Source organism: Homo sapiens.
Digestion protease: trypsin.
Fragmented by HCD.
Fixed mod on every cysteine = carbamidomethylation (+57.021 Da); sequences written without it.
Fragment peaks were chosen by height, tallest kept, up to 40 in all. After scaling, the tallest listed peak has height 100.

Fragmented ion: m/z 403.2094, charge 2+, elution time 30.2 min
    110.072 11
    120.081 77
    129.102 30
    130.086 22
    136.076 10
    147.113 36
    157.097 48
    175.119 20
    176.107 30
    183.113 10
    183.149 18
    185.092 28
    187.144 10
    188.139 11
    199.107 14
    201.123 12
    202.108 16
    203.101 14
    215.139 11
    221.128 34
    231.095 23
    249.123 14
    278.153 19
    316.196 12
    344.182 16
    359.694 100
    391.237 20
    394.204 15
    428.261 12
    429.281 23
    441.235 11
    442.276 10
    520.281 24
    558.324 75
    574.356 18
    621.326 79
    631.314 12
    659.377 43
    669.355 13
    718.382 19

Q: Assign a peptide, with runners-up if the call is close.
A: SPTELMK
Probability correct: 99%

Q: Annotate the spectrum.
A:
  129.102 y(1)-H2O
  130.086 y(1)-NH3
  147.113 y(1)
  157.097 a(2)
  185.092 b(2)
  199.107 internal PT
  278.153 y(2)
  344.182 internal TEL
  359.694 y(6)^2
  391.237 y(3)
  394.204 p-H2O^2
  441.235 internal PTEL
  520.281 y(4)
  621.326 y(5)
  718.382 y(6)

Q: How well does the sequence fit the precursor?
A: The mass error is -1.1 ppm, as the calculated m/z is 403.2098.